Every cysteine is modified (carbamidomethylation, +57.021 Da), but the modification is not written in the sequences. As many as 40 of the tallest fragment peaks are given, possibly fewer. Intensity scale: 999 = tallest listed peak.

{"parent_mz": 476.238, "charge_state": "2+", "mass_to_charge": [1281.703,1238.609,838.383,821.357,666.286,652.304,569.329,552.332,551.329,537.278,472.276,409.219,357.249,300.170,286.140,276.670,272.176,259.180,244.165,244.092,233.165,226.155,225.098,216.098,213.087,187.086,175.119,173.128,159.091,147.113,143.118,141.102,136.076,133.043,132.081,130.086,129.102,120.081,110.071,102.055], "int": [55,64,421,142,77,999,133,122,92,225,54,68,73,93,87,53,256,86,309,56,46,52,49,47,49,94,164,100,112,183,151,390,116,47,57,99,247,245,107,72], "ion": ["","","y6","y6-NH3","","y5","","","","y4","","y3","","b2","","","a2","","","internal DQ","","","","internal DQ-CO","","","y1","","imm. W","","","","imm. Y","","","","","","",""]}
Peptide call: LWDQYAR (0.99)
Calculated monoisotopic mass: 950.4610 Da
Bonds covered: 5 of 6
Measured neutral mass: 950.461 Da
Order not shown by the fragments: Y5-A6

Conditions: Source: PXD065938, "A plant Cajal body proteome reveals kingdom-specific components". Sample species: Nicotiana benthamiana. Recorded for this sample: material: leaf nuclear fractions and isolated Cajal bodies; extract: fluorescence-activated sorted nuclei and particles, crosslink reversed; method: label-free, Orbitrap Exploris 480, top20 HCD; pooled peak list. Protease for the digest: trypsin. The peak lists were processed by MaxQuant, which moves fragments of known charge to their 1+ m/z.